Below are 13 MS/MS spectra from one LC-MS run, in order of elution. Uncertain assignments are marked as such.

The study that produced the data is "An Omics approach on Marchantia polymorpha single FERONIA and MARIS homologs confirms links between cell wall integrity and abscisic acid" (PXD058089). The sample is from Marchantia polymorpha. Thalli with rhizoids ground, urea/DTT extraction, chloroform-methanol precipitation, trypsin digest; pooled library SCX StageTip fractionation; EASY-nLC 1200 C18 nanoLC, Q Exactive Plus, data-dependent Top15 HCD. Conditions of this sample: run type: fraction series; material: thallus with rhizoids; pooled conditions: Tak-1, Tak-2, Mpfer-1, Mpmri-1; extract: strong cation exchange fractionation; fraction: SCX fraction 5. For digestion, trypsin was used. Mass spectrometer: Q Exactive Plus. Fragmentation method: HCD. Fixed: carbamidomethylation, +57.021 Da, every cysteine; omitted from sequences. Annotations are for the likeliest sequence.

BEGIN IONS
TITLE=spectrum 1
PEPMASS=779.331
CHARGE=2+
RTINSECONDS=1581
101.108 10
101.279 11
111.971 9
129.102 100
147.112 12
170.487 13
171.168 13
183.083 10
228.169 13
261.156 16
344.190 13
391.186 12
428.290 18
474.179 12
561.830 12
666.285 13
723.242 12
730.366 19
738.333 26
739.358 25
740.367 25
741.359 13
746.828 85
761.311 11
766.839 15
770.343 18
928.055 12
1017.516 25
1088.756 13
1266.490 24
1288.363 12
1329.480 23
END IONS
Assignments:
147.11 y_1 +K
261.16 y_3 +GG
1329.48 y_12
228.17 b_2 +KV
129.10 y_1-H2O
344.19 y_4-CH4SO
666.29 y_6-H2O
101.11 a_1
746.83 prec-CH4SO++
Putative peptide: KVGDDEDNEFM[Oxidation]GGK picked at isotope +1
Probability: 0.60
Other candidates: n/a

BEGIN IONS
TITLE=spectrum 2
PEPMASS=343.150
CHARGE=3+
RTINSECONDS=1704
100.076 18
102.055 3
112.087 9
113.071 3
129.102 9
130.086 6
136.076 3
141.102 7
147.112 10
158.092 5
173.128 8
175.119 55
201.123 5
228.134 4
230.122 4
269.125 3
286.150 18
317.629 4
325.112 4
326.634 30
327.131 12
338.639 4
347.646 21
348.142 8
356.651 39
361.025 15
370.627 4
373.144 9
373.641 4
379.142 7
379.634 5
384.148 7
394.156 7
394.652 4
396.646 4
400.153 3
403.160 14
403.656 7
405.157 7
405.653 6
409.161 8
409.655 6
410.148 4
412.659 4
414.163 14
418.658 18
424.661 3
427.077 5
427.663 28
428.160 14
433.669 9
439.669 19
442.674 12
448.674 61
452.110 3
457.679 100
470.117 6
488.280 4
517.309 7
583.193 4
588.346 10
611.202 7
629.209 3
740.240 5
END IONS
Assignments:
175.12 y_1 +R
488.28 y_4 +ALE
356.65 y_6++ +GE[Cation:Ca]
414.16 y_7++ +D
457.68 y_8++ +S
201.12 b_2 +IS
611.20 b_6
158.09 y_1-NH3
286.15 y_2-H2O
347.65 y_6-H2O++
405.16 y_7-H2O++
405.65 y_7-NH3++
448.67 y_8-H2O++
173.13 a_2
427.08 internal-SDGE[Cation:Ca]
102.06 E immonium
112.09 R-NH3 immonium
Putative peptide: ISDGEALER with a calcium ion in place of two protons (+37.947 Da) (unlocalised)
Probability: 0.90
Other candidates: n/a

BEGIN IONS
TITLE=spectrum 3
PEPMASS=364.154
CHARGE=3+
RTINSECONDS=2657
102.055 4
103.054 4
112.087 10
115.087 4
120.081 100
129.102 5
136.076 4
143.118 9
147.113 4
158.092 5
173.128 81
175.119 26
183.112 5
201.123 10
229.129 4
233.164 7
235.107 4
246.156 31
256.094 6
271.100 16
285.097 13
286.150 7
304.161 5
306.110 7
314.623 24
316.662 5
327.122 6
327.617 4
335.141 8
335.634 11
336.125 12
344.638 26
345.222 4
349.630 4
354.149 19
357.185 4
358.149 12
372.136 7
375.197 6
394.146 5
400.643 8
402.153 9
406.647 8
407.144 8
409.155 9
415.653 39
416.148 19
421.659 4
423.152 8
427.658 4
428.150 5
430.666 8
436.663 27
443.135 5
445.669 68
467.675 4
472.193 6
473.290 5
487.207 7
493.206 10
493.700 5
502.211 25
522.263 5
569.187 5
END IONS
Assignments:
175.12 y_1 +R
246.16 y_2 +A
375.20 y_3 +E
522.26 y_4 +F
402.15 y_6++ +D[Cation:Ca]Q
445.67 y_7++ +S
502.21 y_8++ +L
335.14 y_8+++
201.12 b_2 +SL
569.19 b_5 +SD[Cation:Ca]Q
158.09 y_1-NH3
229.13 y_2-NH3
357.19 y_3-H2O
316.66 y_5-H2O++
436.66 y_7-H2O++
493.21 y_8-H2O++
493.70 y_8-NH3++
183.11 b_2-H2O
173.13 a_2
358.15 prec-H2O+++
102.06 E immonium
112.09 R-NH3 immonium
120.08 F immonium
Putative peptide: SLSDQFEAR, carrying a calcium ion in place of two protons (+37.947 Da) at an undetermined site
Probability: 0.90
Other candidates: n/a

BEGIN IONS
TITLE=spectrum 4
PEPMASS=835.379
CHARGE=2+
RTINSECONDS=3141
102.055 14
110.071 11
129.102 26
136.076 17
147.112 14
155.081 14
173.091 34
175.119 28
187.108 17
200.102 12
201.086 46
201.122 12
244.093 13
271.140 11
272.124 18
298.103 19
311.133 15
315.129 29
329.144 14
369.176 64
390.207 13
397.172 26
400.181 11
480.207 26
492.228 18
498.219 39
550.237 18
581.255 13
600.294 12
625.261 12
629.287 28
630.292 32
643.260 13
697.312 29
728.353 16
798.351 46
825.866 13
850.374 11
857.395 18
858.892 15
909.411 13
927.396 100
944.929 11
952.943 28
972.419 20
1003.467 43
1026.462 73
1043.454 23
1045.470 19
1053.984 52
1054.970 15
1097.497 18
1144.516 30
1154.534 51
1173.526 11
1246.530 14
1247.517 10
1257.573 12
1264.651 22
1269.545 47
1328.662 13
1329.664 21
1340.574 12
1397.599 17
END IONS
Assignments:
175.12 y_1 +R
390.21 y_3 +SQ
550.24 y_4 +C
697.31 y_5 +F
798.35 y_6 +T
927.40 y_7 +E
1026.46 y_8 +V
1097.50 y_9 +A
1154.53 y_10 +G
1269.55 y_11 +D
1340.57 y_12 +A
1397.60 y_13 +G
201.09 b_2 +AE
272.12 b_3 +A
329.14 b_4 +G
400.18 b_5 +A
643.26 b_8 +DGA
972.42 b_11 +VET
311.13 b_4-H2O
625.26 b_8-H2O
173.09 a_2
825.87 prec-H2O++
200.10 internal-AGA
244.09 internal-GAD
315.13 internal-AGAD
102.06 E immonium
Putative peptide: AEAGADGAVETFCSQR picked at isotope +1
Probability: 0.90
Other candidates: n/a

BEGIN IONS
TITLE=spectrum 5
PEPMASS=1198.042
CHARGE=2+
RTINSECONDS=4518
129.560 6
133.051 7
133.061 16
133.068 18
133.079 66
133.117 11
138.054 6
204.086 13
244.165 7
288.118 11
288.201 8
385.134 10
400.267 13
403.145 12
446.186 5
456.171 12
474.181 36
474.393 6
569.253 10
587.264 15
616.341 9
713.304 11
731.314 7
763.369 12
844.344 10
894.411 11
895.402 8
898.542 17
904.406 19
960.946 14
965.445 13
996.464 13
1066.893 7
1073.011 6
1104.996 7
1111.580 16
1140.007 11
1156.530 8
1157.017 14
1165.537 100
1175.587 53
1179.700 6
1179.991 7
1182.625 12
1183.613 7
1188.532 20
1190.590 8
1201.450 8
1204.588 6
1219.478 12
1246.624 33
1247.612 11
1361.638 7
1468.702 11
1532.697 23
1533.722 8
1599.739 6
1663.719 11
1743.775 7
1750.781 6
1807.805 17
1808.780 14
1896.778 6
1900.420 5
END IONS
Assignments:
244.17 y_2 +PK
400.27 y_3 +R
616.34 y_5 +SE
763.37 y_6 +M[Oxidation]
894.41 y_7 +M
965.45 y_8 +A
1175.59 y_10 +PL
1246.62 y_11 +A
1361.64 y_12 +D
1532.70 y_14 +GN
1750.78 y_16 +SM
1807.81 y_17 +G
904.41 y_17++
960.95 y_18++ +L
996.46 y_19++ +A
1140.01 y_22++ +ASE
403.15 b_4
474.18 b_5 +A
587.26 b_6 +L
731.31 b_8 +GS
1219.48 b_13
1111.58 y_10-CH4SO
1182.63 y_11-CH4SO
1468.70 y_14-CH4SO
895.40 y_17-H2O++
385.13 b_4-H2O
456.17 b_5-H2O
569.25 b_6-H2O
713.30 b_8-H2O
844.34 b_9-H2O
1201.45 b_13-H2O
446.19 a_5
1165.54 prec-CH4SO++
1188.53 prec-H2O++
288.12 internal-ASE
Putative peptide: DASEALGSMGNDAPLAMM[Oxidation]SERPK picked at isotope +1
Probability: 0.95
Other candidates: n/a

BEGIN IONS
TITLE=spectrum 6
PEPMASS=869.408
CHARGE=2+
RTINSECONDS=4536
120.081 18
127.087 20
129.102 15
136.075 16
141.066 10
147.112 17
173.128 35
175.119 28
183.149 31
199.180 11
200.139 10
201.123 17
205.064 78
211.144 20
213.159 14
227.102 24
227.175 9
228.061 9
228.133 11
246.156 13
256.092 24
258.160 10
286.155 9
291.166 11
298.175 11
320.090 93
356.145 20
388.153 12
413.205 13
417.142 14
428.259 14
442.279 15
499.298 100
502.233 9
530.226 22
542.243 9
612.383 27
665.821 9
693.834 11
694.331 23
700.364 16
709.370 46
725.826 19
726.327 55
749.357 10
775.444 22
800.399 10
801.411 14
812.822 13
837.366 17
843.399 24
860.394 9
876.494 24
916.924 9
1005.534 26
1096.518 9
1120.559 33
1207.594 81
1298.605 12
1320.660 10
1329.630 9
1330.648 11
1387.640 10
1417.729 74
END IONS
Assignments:
175.12 y_1 +R
246.16 y_2 +A
442.28 y_4 +PV
499.30 y_5 +G
612.38 y_6 +I
775.44 y_7 +Y
876.49 y_8 +T
1005.53 y_9 +E
1120.56 y_10 +D
1207.59 y_11 +S
1417.73 y_13 +PL
709.37 y_13++
205.06 b_2 +M[Oxidation]G
320.09 b_3 +D
417.14 b_4 +P
530.23 b_5 +L
700.36 y_13-H2O++
141.07 b_2-CH4SO
256.09 b_3-CH4SO
502.23 a_5
860.39 prec-NH3++
173.13 internal-LS-CO
183.15 internal-PL-CO
201.12 internal-LS
211.14 internal-PL
298.18 internal-PLS
413.21 internal-DPLS
542.24 internal-PLSDE
136.08 Y immonium
Putative peptide: M[Oxidation]GDPLSDETYIGPVAR picked at isotope +1
Probability: 0.90
Other candidates: n/a

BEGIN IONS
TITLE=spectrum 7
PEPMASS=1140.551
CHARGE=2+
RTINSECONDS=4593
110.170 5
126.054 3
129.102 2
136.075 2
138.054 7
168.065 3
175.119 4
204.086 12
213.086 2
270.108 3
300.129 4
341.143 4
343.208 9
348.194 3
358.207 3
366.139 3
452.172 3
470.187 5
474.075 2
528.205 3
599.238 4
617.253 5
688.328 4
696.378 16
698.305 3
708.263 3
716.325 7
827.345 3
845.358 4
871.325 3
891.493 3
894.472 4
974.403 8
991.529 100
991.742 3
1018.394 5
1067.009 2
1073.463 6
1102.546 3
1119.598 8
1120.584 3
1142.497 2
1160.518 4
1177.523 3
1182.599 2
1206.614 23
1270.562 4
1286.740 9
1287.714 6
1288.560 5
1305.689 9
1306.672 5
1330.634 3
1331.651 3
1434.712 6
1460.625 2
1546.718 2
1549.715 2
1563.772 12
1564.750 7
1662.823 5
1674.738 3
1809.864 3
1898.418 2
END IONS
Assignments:
175.12 y_1 +R
343.21 y_3 +PA
696.38 y_6 +PQQ
894.47 y_8 +PT
991.53 y_9 +P
1119.60 y_10 +Q
1206.61 y_11 +S
1305.69 y_12 +V
1434.71 y_13 +E
1563.77 y_14 +E
1662.82 y_15 +V
270.11 b_3 +GPD
341.14 b_4 +A
470.19 b_5 +E
617.25 b_6 +F
716.33 b_7 +V
845.36 b_8 +E
974.40 b_9 +E
1073.46 b_10 +V
1160.52 b_11 +S
1288.56 b_12 +Q
1102.55 y_10-NH3
452.17 b_5-H2O
599.24 b_6-H2O
698.31 b_7-H2O
827.35 b_8-H2O
1142.50 b_11-H2O
1270.56 b_12-H2O
688.33 a_7
213.09 internal-PD
Putative peptide: GPDAEFVEEVSQPPTPQQPAR picked at isotope +1
Probability: 0.99
Other candidates: n/a

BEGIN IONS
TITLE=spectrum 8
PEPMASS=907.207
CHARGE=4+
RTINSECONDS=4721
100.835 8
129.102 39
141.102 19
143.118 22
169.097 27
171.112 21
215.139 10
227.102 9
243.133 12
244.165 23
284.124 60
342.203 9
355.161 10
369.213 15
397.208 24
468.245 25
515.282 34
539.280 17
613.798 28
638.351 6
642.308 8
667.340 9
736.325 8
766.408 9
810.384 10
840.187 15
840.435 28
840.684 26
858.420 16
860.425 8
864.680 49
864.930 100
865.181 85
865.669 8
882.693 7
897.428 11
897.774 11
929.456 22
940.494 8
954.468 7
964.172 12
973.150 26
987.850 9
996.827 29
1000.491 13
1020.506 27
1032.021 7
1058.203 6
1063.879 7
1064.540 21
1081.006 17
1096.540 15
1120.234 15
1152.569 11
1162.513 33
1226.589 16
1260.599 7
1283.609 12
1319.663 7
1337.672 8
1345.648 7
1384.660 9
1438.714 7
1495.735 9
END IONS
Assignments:
244.17 y_2 +PK
736.33 y_6
1162.51 y_10
810.38 y_14++
1081.01 y_19++
1260.60 y_23++
1345.65 y_25++ +GL
897.43 y_25+++
973.15 y_28+++ +GAV
996.83 y_29+++ +A
1020.51 y_30+++ +A
1058.20 y_31+++ +L
1096.54 y_32+++ +D
1120.23 y_33+++ +A
1152.57 y_34+++ +P
864.68 y_34++++
171.11 b_2 +VA
638.35 b_7
766.41 b_9 +AG
964.17 b_30+++
129.10 y_1-H2O
1064.54 y_10-H3PO4
1032.02 y_19-H3PO4++
143.12 a_2
284.12 internal-PAD
355.16 internal-APAD
397.21 internal-PADL
468.25 internal-PADLA
539.28 internal-PADLAA
864.93 y_34++++ 13C
865.18 y_34++++ 13C2
Putative peptide: VAPADLAAGAVGLSSGKPETVDTEVKPSQNPEVS[Phospho]PK
Probability: 0.80
Other candidates: n/a

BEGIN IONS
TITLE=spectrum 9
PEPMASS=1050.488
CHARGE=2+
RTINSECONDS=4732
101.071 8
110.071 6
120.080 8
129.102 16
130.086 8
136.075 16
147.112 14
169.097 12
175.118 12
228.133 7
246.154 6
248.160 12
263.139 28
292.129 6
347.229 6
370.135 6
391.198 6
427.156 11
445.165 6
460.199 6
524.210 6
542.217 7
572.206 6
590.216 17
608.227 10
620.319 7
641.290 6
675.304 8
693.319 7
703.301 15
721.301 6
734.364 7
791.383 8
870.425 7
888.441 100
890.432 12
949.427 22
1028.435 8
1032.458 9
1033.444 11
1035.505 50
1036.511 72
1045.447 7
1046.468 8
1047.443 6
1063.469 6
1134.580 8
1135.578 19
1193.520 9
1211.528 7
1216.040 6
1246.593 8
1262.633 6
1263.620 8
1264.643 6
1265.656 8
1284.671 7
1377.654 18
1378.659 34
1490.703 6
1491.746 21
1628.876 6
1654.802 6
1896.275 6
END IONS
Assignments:
147.11 y_1 +K
248.16 y_2 +T
347.23 y_3 +V
734.36 y_7
791.38 y_8 +G
888.44 y_9 +P
1035.51 y_10 +F
1134.58 y_11 +V
1262.63 y_12 +Q
1377.65 y_13 +D
445.17 b_6
608.23 b_7 +Y
721.30 b_8 +I
1063.47 b_11 +DQV
129.10 y_1-H2O
130.09 y_1-NH3
870.43 y_9-H2O
427.16 b_6-H2O
590.22 b_7-H2O
703.30 b_8-H2O
1045.45 b_11-H2O
1193.52 b_12-NH3
693.32 a_8
228.13 internal-QV
542.22 internal-PGSNAD
101.07 Q immonium
120.08 F immonium
136.08 Y immonium
1036.51 y_10 13C
1135.58 y_11 13C
1378.66 y_13 13C
Putative peptide: GGDGGTYIDQVFPGSNADVTK picked at isotope +2
Probability: 0.65
Other candidates: GGDGGTYIDQ[Deamidated]VFPGSNADVTK picked at isotope +1 [0.30]

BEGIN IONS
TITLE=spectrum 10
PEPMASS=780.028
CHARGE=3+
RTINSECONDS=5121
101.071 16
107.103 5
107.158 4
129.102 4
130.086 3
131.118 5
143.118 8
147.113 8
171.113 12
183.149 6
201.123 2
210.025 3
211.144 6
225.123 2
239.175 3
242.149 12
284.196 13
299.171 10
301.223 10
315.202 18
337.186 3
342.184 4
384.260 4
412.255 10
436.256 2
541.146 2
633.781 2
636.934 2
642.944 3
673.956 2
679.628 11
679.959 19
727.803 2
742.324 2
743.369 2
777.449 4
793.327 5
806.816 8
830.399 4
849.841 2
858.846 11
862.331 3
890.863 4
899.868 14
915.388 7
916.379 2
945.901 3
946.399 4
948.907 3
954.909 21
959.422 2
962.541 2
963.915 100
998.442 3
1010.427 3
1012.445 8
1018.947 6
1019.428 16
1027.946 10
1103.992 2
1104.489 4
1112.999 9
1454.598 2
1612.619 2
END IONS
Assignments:
147.11 y_1 +K
315.20 y_3 +PA
743.37 y_8
830.40 y_9 +S
1454.60 y_15
727.80 y_15++
793.33 y_16++ +M
858.85 y_17++ +M
915.39 y_18++ +I
963.92 y_19++ +P
1027.95 y_20++ +Q
1113.00 y_22++ +GI
171.11 b_2 +LG
284.20 b_3 +I
412.26 b_4 +Q
129.10 y_1-H2O
130.09 y_1-NH3
201.12 y_2-NH3
849.84 y_17-H2O++
954.91 y_19-H2O++
1018.95 y_20-H2O++
1019.43 y_20-NH3++
1103.99 y_22-H2O++
1104.49 y_22-NH3++
143.12 a_2
384.26 a_4
183.15 internal-PI-CO
211.14 internal-PI
242.15 internal-IQ
299.17 internal-GIQ
342.18 internal-PIM
101.07 Q immonium
Putative peptide: LGIQPIMMSAGELESGNAGEPAK and a calcium ion in place of two protons (+37.947 Da), position not fixed by the fragments
Probability: 0.90
Other candidates: n/a

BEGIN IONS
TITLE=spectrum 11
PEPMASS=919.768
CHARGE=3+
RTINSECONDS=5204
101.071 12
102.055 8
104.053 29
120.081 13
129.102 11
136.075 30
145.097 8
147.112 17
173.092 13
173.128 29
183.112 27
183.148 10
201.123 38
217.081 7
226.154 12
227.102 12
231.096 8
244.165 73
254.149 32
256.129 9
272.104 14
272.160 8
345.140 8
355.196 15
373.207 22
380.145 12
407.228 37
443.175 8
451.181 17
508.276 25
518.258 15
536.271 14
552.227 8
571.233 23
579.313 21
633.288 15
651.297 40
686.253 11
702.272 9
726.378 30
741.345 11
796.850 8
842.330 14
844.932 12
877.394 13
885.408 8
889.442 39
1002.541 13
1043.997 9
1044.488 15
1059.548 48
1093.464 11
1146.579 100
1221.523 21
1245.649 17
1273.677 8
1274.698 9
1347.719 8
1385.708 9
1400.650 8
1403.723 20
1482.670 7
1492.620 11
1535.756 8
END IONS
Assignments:
147.11 y_1 +K
244.17 y_2 +P
407.23 y_3 +Y
508.28 y_4 +T
579.31 y_5 +A
726.38 y_6 +F
889.44 y_7 +Y
1059.55 y_9 +GL
1146.58 y_10 +S
1245.65 y_11 +V
1403.72 y_13 +GT
201.12 b_2 +VT
272.16 b_3 +A
373.21 b_4 +T
536.27 b_5 +Y
651.30 b_6 +D
877.39 b_8 +PE
1093.46 b_10 +SE
1221.52 b_11 +Q
129.10 y_1-H2O
226.15 y_2-H2O
1385.71 y_13-H2O
1044.00 y_19-H2O++
1044.49 y_19-NH3++
183.11 b_2-H2O
254.15 b_3-H2O
355.20 b_4-H2O
518.26 b_5-H2O
633.29 b_6-H2O
1492.62 b_14-H2O
173.13 a_2
145.10 internal-TA-CO
173.09 internal-TA
217.08 internal-ES
227.10 internal-PE
345.14 internal-SEQ
380.15 internal-TYD
443.18 internal-PESE
451.18 internal-ATYD
571.23 internal-PESEQ
702.27 internal-PESEQM
101.07 Q immonium
102.06 E immonium
104.05 M immonium
120.08 F immonium
136.08 Y immonium
Putative peptide: VTATYDPESEQMGTVSGLYFATYPK picked at isotope +2
Probability: 0.99
Other candidates: n/a

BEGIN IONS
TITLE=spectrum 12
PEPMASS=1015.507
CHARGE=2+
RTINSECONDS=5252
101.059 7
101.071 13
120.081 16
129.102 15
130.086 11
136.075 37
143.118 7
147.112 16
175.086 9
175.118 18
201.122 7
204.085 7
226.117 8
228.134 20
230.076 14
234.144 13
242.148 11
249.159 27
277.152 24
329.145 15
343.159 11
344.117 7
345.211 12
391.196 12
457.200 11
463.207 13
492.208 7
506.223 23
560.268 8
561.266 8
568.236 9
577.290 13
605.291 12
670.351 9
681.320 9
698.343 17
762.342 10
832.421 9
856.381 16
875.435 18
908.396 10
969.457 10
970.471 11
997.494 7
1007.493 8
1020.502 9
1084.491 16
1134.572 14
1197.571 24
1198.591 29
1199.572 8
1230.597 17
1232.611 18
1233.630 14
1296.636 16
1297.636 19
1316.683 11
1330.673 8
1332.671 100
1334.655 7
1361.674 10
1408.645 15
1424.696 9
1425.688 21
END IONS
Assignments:
147.11 y_1 +K
234.14 y_2 +S
856.38 y_7
969.46 y_8 +L
1084.49 y_9 +D
1197.57 y_10 +L
1296.64 y_11 +V
1424.70 y_12 +Q
277.15 b_2 +YL
391.20 b_3 +N
506.22 b_4 +D
605.29 b_5 +V
832.42 b_7 +QV
1361.67 b_12
129.10 y_1-H2O
130.09 y_1-NH3
249.16 a_2
329.15 internal-NDV
343.16 internal-LND
457.20 internal-NDVQ
101.07 Q immonium
136.08 Y immonium
1297.64 y_11 13C
1425.69 y_12 13C
Putative peptide: YLNDVQVLDLSTM[Oxidation]TWSK picked at isotope +1
Probability: 0.75
Other candidates: YLNDVQVLDLSTMTW[Oxidation]SK picked at isotope +1 [0.25]

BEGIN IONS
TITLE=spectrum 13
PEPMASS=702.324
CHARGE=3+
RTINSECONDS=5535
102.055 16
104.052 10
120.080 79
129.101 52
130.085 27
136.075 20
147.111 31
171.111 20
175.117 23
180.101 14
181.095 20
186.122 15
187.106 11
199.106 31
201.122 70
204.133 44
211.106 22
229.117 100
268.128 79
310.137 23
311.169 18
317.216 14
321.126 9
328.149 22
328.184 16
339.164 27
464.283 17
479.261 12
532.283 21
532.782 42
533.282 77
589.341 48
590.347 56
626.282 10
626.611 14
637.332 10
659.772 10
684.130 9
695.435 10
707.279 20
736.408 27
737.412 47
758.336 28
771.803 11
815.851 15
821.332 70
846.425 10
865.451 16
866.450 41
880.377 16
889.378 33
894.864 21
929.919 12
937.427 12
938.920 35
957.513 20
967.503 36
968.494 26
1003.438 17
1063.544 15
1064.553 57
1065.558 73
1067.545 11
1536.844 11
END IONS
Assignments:
147.11 y_1 +K
204.13 y_2 +G
317.22 y_3 +L
464.28 y_4 +F
758.34 y_14++
815.85 y_15++ +D
889.38 y_16++ +F
938.92 y_17++ +V
626.28 y_17+++
1003.44 y_18++ +E
229.12 b_2 +VE
328.18 b_3 +V
129.10 y_1-H2O
130.09 y_1-NH3
186.12 y_2-H2O
187.11 y_2-NH3
880.38 y_16-H2O++
929.92 y_17-H2O++
211.11 b_2-H2O
201.12 a_2
102.06 E immonium
120.08 F immonium
626.61 y_17+++ 13C
Putative peptide: VEVFDVVGPVCESADFLGK, carrying a calcium ion in place of two protons (+37.947 Da) at an undetermined site
Probability: 0.90
Other candidates: n/a